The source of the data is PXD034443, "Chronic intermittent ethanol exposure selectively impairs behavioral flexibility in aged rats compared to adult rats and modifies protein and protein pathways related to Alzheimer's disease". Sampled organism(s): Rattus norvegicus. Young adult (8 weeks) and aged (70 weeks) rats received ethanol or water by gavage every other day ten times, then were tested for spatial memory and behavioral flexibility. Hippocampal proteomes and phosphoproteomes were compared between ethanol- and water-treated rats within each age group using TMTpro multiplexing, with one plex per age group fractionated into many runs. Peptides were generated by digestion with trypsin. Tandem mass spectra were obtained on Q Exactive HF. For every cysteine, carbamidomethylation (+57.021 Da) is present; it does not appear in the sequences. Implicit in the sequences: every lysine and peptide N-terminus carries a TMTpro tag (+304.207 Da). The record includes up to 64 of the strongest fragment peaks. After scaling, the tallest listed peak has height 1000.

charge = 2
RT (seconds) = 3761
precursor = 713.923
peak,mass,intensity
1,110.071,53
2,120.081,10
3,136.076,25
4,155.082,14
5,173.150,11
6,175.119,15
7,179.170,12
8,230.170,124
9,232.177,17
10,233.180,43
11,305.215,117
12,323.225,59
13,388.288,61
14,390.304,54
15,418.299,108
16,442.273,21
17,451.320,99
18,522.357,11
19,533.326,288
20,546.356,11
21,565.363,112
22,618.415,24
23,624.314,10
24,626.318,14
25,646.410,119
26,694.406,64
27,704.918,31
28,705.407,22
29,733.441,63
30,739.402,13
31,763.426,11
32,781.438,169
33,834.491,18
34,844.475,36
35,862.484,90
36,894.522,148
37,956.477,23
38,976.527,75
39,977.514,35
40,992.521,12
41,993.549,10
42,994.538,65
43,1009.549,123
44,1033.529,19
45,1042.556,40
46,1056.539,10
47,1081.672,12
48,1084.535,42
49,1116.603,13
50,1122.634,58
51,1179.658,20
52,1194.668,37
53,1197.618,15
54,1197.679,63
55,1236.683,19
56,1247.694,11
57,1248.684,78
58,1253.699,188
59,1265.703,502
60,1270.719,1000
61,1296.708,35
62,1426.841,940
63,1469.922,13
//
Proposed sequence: LDISENK
P(correct): 0.50
Competing matches: LDLSENK (0.50)
I/L variants: identical fragment masses.
Precursor neutral mass: 1425.831 Da
Fragment ions, taking the likeliest candidate: cleaved tag 305.215 | a_1 390.304 | b_1 418.299 | y_1 451.320 | b_2 533.326 | y_2 565.363 | a_3 618.415 | b_3 646.410 | y_3 694.406 | precursor-H2O++ 704.918 | precursor-NH3++ 705.407 | b_4 733.441 | y_4-H2O 763.426 | y_4 781.438 | a_5 834.491 | b_5-H2O 844.475 | b_5 862.484 | y_5 894.522 | b_6 976.527 | y_6-NH3 992.521 | y_6 1009.549 | precursor 1426.841